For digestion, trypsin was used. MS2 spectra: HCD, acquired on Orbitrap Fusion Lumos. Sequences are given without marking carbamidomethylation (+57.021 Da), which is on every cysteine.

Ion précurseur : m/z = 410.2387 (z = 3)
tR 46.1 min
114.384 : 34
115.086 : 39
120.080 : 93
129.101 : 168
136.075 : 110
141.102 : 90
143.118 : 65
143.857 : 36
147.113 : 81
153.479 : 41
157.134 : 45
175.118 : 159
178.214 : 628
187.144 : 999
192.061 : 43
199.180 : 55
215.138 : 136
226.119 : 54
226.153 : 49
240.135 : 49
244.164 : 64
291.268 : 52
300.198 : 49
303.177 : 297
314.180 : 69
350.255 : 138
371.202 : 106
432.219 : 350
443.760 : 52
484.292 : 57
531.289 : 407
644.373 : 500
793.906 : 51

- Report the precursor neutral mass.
  Subtract 1.00728 from the m/z and multiply the result by 3: 1227.694 Da.

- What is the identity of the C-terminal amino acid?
  Arginine, symbol R.

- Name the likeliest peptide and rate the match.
  TLAGK[GG]LVEQR
Estimated probability: 99%
Could also be: none

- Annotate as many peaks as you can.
  175.118 -> y1, 187.144 -> a2, 215.138 -> b2, 303.177 -> y2, 314.180 -> y5-NH3++, 371.202 -> AGK[GG] internal, 432.219 -> y3, 443.760 -> y6++, 531.289 -> y4, 644.373 -> y5

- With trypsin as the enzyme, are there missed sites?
  Zero missed sites.

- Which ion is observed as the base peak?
  At m/z 187.144: a2, corresponding to the first 2 residues (TL), charge 1+, minus CO.